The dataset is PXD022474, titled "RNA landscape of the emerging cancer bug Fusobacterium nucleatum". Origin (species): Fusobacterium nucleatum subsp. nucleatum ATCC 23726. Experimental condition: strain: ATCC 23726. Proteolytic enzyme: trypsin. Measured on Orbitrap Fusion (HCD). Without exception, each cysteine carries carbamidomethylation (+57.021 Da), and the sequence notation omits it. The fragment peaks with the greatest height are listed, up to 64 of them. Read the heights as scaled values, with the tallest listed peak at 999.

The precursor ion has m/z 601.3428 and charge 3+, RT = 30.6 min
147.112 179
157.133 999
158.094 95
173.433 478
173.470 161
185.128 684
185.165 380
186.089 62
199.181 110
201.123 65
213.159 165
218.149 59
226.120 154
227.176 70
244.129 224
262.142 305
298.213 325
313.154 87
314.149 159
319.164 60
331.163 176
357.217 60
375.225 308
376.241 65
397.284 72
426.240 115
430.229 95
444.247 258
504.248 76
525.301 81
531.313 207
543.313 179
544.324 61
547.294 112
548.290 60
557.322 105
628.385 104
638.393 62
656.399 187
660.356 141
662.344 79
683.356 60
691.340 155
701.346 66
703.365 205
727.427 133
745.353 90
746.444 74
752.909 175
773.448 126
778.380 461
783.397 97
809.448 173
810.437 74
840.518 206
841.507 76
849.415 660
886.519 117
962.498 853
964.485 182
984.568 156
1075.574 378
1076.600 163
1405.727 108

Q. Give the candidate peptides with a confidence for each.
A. ALLVSDKILASCGVLDK (secure, 99%)

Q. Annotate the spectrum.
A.
- a_2, 157.133
- y_9, 962.498
- b_2, 185.128
- y_8, 849.415
- y_7, 778.380
- internal LV-28, 185.165
- y_10, 1075.574
- b_3, 298.213
- y_3, 375.225
- y_2, 262.142
- internal SDKI, 444.247
- y_2-18, 244.129
- y_5, 531.313
- b_8, 840.518
- y_13^2, 703.365
- y_1, 147.112
- internal SDK, 331.163
- y_14^2, 752.909
- y_15^2, 809.448
- internal LV, 213.159
- y_6, 691.340
- b_7, 727.427
- internal LL-28, 199.181
- y_13, 1405.727
- internal VSDK, 430.229
- b_4, 397.284
- internal LL, 227.176
- y_3-18, 357.217
Likely co-fragmented peptide: NAQLLIDIGDK/2 at m/z 600.34, with b_2 186.089, b_3 314.149, y_3 319.164, y_6 660.356, y_8 886.519